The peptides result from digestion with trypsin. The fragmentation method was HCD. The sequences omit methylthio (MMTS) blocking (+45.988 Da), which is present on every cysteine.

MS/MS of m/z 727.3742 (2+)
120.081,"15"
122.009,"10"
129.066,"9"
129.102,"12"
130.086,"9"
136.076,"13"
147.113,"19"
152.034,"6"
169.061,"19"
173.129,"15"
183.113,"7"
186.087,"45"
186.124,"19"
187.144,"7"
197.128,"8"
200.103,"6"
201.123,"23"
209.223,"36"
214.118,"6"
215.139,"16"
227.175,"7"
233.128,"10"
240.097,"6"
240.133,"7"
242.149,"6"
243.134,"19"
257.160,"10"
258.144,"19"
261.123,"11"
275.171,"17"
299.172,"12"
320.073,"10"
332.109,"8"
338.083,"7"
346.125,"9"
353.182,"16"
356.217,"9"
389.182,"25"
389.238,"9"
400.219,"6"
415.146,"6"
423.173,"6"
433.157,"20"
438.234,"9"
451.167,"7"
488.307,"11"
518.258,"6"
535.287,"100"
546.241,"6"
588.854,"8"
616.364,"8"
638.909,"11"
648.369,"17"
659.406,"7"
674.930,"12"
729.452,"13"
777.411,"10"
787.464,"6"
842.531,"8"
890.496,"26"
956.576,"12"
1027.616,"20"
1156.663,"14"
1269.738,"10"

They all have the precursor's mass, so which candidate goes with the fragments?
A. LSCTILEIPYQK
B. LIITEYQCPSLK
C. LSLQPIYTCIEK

Pick A, LSCTILEIPYQK.

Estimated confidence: confident, 99%
Fragment assignments:
147.113 y1
275.171 y2
438.234 y3
535.287 y4
648.369 y5
777.411 y6
890.496 y7
201.123 b2
451.167 b4
129.102 y1-H2O
130.086 y1-NH3
257.160 y2-H2O
258.144 y2-NH3
518.258 y4-NH3
183.113 b2-H2O
332.109 b3-H2O
433.157 b4-H2O
546.241 b5-H2O
173.129 a2
423.173 a4
320.073 int SCT-H2O
338.083 int SCT
356.217 int ILE
389.182 int PYQ
136.076 imm. Y
Probable co-eluting peptide: GQLEANLLQVLEK [z=2] - b2 186.087, b3 299.172, y3 389.238, y4 488.307, y5 616.364, y6 729.452, y7 842.531, y8 956.576, y9 1027.616, y10 1156.663, y11 1269.738